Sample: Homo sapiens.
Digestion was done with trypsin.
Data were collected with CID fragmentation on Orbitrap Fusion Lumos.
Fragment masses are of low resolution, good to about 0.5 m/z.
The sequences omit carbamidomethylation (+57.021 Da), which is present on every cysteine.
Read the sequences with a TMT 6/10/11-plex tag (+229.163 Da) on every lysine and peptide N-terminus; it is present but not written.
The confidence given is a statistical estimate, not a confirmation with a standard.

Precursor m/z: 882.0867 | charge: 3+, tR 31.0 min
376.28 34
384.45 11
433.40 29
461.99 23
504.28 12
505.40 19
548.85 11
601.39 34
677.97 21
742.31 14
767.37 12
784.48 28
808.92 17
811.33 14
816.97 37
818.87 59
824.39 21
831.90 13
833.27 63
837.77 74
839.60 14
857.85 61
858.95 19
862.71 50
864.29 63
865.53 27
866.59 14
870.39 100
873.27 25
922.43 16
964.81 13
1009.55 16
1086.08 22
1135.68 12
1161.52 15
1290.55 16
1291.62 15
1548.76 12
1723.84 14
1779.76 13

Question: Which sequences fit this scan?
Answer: LSVSSNDTQESGNSSGPS[+79.9663]PGAK [0.99]

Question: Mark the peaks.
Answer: 376.28 is y1; 504.28 is y3; 601.39 is y4; 433.40 is y6^2; 922.43 is y7; 461.99 is y7^2; 1009.55 is y8; 505.40 is y8^2; 548.85 is y9^2; 677.97 is y12^2; 742.31 is y13^2; 1161.52 is b9; 1290.55 is b10; 1548.76 is b13; 818.87 is b14^2; 1779.76 is b16; 767.37 is y6-H3PO4; 824.39 is y7-H3PO4; 1086.08 is b21-H3PO4^2; 1291.62 is b10 iso1

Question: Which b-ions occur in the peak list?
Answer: b9, b10, b13, b14 and b16.

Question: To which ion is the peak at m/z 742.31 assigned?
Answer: m/z 742.31: y13^2, the last 13 residues (ESGNSSGPSPGAK), charge 2+.

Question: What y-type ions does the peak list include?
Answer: y1, y3, y4, y6, y7, y8, y9, y12 and y13.

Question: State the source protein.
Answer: Brefeldin A-inhibited guanine nucleotide-exchange protein 1 (ARFGEF1, Q9Y6D6), residues 393 to 414.